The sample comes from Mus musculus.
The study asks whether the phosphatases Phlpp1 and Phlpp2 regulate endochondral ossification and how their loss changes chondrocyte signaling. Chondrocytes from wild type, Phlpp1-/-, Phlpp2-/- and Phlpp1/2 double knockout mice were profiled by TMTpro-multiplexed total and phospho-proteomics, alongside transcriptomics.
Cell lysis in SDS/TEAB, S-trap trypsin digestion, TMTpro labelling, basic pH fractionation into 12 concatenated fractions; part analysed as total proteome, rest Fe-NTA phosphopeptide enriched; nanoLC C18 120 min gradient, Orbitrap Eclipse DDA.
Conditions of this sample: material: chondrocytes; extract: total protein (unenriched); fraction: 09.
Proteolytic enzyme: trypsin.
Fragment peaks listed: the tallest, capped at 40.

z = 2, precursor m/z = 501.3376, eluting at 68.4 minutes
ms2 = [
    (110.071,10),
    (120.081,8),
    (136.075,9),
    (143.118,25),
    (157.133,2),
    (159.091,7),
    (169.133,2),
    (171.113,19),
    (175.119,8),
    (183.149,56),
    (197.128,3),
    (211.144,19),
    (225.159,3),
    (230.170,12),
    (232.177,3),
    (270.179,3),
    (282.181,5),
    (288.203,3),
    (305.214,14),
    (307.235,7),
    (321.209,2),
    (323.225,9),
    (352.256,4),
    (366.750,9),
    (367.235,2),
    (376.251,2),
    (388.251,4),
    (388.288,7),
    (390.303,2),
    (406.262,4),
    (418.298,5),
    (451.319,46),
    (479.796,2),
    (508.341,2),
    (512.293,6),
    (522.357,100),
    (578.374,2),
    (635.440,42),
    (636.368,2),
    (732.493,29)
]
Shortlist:
* GIVPLAK[+304.2071] (95%)
Molecular formula: C41[13C]7H85N9[15N]2O11 | Mass error: +0.1 ppm | Intensity explained: 75% | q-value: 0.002 | Measured neutral mass: 1000.661 Da | Residues the ladder does not order: G1-I2
Peak identities: 143.118 [a2], 169.133 [internal VP-CO], 171.113 [b2], 183.149 [internal PL-CO], 197.128 [internal VP], 211.144 [internal PL], 270.179 [b3], 282.181 [internal PLA], 305.214 [tag ion], 366.750 [y4++], 367.235 [b4], 451.319 [y1], 522.357 [y2], 635.440 [y3], 732.493 [y4]